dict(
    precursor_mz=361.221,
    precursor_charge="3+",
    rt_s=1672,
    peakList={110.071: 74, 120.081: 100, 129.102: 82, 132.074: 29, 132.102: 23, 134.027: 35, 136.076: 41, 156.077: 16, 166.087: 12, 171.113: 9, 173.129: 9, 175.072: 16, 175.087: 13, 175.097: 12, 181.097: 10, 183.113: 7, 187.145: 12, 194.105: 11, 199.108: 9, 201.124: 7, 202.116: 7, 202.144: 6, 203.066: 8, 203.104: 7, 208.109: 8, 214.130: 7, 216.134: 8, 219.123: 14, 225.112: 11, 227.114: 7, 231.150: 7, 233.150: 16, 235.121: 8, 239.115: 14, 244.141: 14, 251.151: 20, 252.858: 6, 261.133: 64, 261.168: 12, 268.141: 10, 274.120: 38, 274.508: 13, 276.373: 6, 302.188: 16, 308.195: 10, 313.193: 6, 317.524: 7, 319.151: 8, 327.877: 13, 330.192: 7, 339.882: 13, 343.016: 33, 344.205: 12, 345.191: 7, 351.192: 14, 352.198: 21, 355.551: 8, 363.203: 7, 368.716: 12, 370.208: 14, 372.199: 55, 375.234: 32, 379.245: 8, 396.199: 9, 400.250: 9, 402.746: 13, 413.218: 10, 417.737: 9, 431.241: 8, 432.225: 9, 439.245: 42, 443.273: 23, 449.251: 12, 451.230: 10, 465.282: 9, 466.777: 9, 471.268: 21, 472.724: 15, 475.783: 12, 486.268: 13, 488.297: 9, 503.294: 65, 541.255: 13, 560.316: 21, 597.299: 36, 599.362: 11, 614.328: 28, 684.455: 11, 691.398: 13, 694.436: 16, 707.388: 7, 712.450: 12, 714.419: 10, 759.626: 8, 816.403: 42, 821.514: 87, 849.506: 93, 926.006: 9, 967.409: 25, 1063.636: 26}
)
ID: RSQVKIHTI (secure)
Modifications: none | Molecular formula: C47H84N16O13 | Share of listed intensity explained: 29% | Bond coverage: 7 of 8 | From protein: Plexin domain-containing protein 1 (PLXDC1, Q8IUK5) | Taxon: Homo sapiens | Neutral mass: 1080.641 Da
Annotation: 110.071 -> immonium H, 132.102 -> y1, 227.114 -> b2-NH3, 233.150 -> y2, 244.141 -> b2, 344.205 -> a3, 352.198 -> y3-H2O, 370.208 -> y3, 372.199 -> b3, 379.245 -> internal KIH, 443.273 -> a4, 465.282 -> y4-H2O, 466.777 -> b8-H2O(2+), 471.268 -> b4, 475.783 -> b8(2+), 599.362 -> b5, 684.455 -> a6, 694.436 -> b6-H2O, 712.450 -> b6, 821.514 -> a7, 849.506 -> b7

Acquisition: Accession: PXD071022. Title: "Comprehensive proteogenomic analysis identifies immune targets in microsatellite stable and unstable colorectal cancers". Derived from Homo sapiens. Sample conditions: material: primary tumor tissue (colon); clinical group: colorectal adenocarcinoma; extract: HLA class I peptides (W6/32 immunoprecipitation). There was no protease digestion in this experiment. Data acquired on Orbitrap Ascend.